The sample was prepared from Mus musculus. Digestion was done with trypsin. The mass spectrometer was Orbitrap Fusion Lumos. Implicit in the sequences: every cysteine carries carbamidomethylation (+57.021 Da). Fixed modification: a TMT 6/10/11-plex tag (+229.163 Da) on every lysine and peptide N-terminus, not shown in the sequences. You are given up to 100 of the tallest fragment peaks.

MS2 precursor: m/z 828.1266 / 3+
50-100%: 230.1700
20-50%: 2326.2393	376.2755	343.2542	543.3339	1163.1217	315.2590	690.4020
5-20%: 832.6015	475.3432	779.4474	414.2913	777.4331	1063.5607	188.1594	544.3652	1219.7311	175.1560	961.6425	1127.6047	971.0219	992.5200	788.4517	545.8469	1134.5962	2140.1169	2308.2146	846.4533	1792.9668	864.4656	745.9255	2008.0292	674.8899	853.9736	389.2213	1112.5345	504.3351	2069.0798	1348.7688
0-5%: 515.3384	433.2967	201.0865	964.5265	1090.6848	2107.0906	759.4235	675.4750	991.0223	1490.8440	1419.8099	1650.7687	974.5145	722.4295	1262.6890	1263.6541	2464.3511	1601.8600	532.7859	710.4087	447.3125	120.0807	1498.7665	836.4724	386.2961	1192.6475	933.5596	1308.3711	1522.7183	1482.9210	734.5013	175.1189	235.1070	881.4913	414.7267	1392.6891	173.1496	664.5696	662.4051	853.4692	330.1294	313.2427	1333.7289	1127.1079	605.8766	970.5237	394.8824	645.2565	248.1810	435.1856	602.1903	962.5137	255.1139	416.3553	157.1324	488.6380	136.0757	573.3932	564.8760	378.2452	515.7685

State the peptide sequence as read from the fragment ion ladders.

Precursor: m/z 828.1266; charge: 3+; neutral mass: 2481.358 Da.

y ladder, starting at 19.018 for water plus a proton, read from the C-terminus:
y1 376.2755: +357.2577 = K(+229.16)
y2 475.3432: +99.0677 = V
y3 832.6015: +357.2583 = K(+229.16)
y4 961.6425: +129.0410 = E
y5 1090.6848: +129.0423 = E
y6 1219.7311: +129.0463 = E
y7 1348.7688: +129.0377 = E
y8 1419.8099: +71.0411 = A
y9 1490.8440: +71.0341 = A
y? 1792.9668: +302.1228 = an open gap
y? 2069.0798: +276.1130 = possibly E + F
y? 2140.1169: +71.0371 = A
Subtract the last y ion from the whole peptide (MH+): 342.25 = L/I with the terminal +229.16

b ladder (N-terminus first), start = proton (1.007):
b1 343.2542: +342.2469 = L/I with the terminal +229.16
b2 414.2913: +71.0371 = A
b3 543.3339: +129.0426 = E
b4 690.4020: +147.0681 = F
b5 777.4331: +87.0311 = S
b6 864.4656: +87.0325 = S
b7 992.5200: +128.0544 = Q
b8 1063.5607: +71.0407 = A
b9 1134.5962: +71.0355 = A
b11 1392.6891: +258.0929 = a mass that would fit E + E
b13 1650.7687: +258.0796 = a mass that would fit E + E
b14 2008.0292: +357.2605 = K(+229.16)
b15 2107.0906: +99.0614 = V
Between the last b ion and the whole peptide (MH+ - H2O): 357.26 = K(+229.16)

So the match is LAEFSSQAAEEEEKVK, and its mass works out to 2481.357 Da. The ladders do not distinguish L from I.

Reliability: secure
Fragment annotation: Imm-F at 120.0807 | AE internal at 201.0865 | tag ion at 230.1700 | FS internal at 235.1070 | a1 at 315.2590 | AEE internal at 330.1294 | b1 at 343.2542 | y1 at 376.2755 | a2 at 386.2961 | b2 at 414.2913 | AEFS internal at 435.1856 | y2 at 475.3432 | a3 at 515.3384 | b3 at 543.3339 | y5++ at 545.8469 | a4 at 662.4051 | y7++ at 674.8899 | b4 at 690.4020 | y8++ at 710.4087 | y9++ at 745.9255 | b5-H2O at 759.4235 | b5 at 777.4331 | y3 at 832.6015 | a6 at 836.4724 | b6-H2O at 846.4533 | y11++ at 853.4692 | b6 at 864.4656 | y4 at 961.6425 | a7 at 964.5265 | y13++ at 970.5237 | b7-H2O at 974.5145 | b7 at 992.5200 | b8 at 1063.5607 | y5 at 1090.6848 | b9 at 1134.5962 | y6 at 1219.7311 | y7 at 1348.7688 | b11 at 1392.6891 | y8 at 1419.8099 | y9 at 1490.8440 | b13 at 1650.7687 | y12 at 1792.9668 | b14 at 2008.0292 | y14 at 2069.0798 | b15 at 2107.0906 | y15 at 2140.1169